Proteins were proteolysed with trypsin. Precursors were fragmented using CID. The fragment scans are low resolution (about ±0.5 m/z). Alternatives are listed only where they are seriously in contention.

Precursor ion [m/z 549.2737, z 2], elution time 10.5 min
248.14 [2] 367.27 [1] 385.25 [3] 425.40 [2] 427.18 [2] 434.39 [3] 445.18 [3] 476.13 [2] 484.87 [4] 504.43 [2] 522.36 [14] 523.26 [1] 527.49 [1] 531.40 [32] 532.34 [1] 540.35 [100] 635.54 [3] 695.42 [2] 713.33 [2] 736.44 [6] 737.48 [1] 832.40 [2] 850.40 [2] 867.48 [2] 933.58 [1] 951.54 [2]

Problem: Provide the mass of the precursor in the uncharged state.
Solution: 1096.533 Da. Working: subtract the proton mass 1.00728 from the m/z, then multiply by 2.

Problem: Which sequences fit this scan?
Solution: {"ETMTIHHTK": 0.99}

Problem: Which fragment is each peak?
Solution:
y2 248.14
y3 385.25
y7 2+ 434.39
b4-H2O 445.18
y8 2+ 484.87
y4 522.36
y4 isotope 523.26
p-H2O 2+ 540.35
y5 635.54
b6 713.33
y6 736.44
y6 isotope 737.48
b7-H2O 832.40
y7 867.48

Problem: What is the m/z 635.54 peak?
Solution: The peak at m/z 635.54 comes from y5, that is, the last 5 residues (IHHTK), charge 1+.

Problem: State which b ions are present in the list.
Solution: b6.

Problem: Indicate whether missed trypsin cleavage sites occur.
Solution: Zero.